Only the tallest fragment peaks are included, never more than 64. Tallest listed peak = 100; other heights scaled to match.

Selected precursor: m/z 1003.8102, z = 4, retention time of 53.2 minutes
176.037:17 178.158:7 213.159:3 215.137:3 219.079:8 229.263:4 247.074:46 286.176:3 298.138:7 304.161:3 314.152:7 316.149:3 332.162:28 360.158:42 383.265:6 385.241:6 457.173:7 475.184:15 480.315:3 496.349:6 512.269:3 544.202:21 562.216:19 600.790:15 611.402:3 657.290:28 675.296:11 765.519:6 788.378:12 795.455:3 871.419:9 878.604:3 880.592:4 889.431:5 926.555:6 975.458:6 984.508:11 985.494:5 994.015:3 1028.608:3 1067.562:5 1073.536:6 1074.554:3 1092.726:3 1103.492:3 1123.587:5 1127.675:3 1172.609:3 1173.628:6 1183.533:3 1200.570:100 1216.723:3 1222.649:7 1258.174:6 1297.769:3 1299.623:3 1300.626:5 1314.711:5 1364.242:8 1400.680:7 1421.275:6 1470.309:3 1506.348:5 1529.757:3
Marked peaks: 304.16 (y2), 975.46 (y8), 1103.49 (y9), 1200.57 (y10), 600.79 (y10++), 1299.62 (y11), 1400.68 (y12), 1123.59 (y20++), 1222.65 (y22++), 1258.17 (y23++), 1314.71 (y24++), 1364.24 (y25++), 1470.31 (y27++), 176.04 (b1), 247.07 (b2), 360.16 (b3), 475.18 (b4), 562.22 (b5), 675.30 (b6), 788.38 (b7), 889.43 (b8), 1073.54 (b10), 1172.61 (b11), 1183.53 (y10-NH3), 457.17 (b4-H2O), 544.20 (b5-H2O), 657.29 (b6-H2O), 871.42 (b8-H2O), 984.51 (b9-H2O), 1297.77 (b25-H2O++), 219.08 (a2), 332.16 (a3), 213.16 (int. VL), 215.14 (int. IT), 286.18 (int. TIA), 298.14 (int. IDS-H2O), 316.15 (int. IDS), 383.27 (int. AVLV), 385.24 (int. TIAV)
Top hit: (+27.99)-M(+15.99)AIDSLITIAVLVLAVVIFISSAVKTVPQGNNWTVER
Reliability: 90%
Also possible: none
PTMs: formylation on the N-terminus and oxidation on M1; Formula: C183H303N45O53S; Error: -0.0 ppm; Explained intensity: 82%; Source protein: Protein QmcA (VC_0976, Q9KTC6); Residues: 1-37; Protein's organism: Vibrio cholerae

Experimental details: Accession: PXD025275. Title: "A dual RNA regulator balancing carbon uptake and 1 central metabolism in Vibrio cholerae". The sample material stems from Vibrio cholerae O1 biovar El Tor str. N16961. The sample: material: cell lysate immunoprecipitate; genotype: wild type with empty vector control; treatment: anti-FLAG pull-down; medium: LB; time: mid-log phase. Protein cleavage by trypsin. Mass spectrometer: Q Exactive Plus. Fragmentation method: HCD.